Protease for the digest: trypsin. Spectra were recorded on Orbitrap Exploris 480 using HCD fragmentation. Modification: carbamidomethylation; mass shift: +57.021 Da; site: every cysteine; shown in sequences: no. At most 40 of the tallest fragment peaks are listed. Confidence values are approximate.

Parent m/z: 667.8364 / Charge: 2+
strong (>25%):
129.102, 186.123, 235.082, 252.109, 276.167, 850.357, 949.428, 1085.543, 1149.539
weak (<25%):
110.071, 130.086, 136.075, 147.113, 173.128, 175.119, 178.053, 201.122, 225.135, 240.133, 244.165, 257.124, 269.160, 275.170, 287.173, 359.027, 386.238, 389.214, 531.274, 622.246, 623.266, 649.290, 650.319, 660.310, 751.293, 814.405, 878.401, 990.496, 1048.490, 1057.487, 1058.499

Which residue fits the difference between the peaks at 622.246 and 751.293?
Here the gap is 129.047, a match for glutamate (E) with its residue mass of 129.043.

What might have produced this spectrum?
GKTVVVEGCEEK
How sure: very high, 99%

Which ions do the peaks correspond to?
m/z 129.102: y1-H2O
m/z 130.086: y1-NH3
m/z 147.113: y1
m/z 186.123: b2
m/z 269.160: b3-H2O
m/z 287.173: b3
m/z 386.238: b4
m/z 622.246: y5
m/z 751.293: y6
m/z 850.357: y7
m/z 949.428: y8
m/z 1048.490: y9
m/z 1149.539: y10

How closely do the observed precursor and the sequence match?
The calculated m/z comes out at 667.8347, for an error of +2.6 ppm.

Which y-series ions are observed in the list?
y1, y5, y6, y7, y8, y9 and y10.

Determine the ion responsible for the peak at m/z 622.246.
The signal at m/z 622.246 corresponds to y5, namely the last 5 residues (GCEEK), charge 1+.

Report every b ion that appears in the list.
b2, b3 and b4.